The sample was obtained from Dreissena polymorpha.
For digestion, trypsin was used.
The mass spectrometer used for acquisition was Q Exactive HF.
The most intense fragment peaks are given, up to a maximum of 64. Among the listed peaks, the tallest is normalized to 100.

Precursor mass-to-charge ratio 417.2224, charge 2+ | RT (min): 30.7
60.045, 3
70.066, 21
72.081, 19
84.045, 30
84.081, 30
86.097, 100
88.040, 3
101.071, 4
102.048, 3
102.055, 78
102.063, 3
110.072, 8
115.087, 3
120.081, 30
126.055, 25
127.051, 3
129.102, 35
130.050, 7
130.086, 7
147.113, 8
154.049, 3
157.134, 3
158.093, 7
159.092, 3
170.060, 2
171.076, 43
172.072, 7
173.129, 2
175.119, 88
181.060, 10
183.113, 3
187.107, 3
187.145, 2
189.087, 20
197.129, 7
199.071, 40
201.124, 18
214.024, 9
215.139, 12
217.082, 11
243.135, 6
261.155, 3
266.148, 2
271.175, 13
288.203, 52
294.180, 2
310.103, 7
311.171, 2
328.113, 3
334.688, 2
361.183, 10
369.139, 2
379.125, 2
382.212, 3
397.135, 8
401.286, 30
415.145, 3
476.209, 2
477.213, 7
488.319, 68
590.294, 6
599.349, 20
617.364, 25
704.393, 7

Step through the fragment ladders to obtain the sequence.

A neutral mass of 832.430 Da follows from the precursor at m/z 417.2224 with charge 2+.

From a start of water plus a proton (19.018), the y ions read from the C-terminal end:
y1 175.119: +156.101 = R
y2 288.203: +113.084 = L/I
y3 401.286: +113.083 = L/I
y4 488.319: +87.033 = S
y5 617.364: +129.045 = E
y6 704.393: +87.029 = S
From the final y ion to the whole peptide (MH+): 129.04 = E

The matching sequence is ESESLIR, which has a calculated mass of 832.429 Da. The mass differences alone cannot distinguish L from I.

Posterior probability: 0.99
Interpreted peaks:
175.119,y1
288.203,y2
401.286,y3
488.319,y4
617.364,y5
704.393,y6
217.082,b2
158.093,y1-NH3
271.175,y2-NH3
599.349,y5-H2O
199.071,b2-H2O
328.113,b3-H2O
415.145,b4-H2O
102.055,a1
189.087,a2
173.129,internal SL-CO
183.113,internal SL-H2O
201.124,internal SL
60.045,immonium S
84.045,immonium E-H2O
86.097,immonium L/I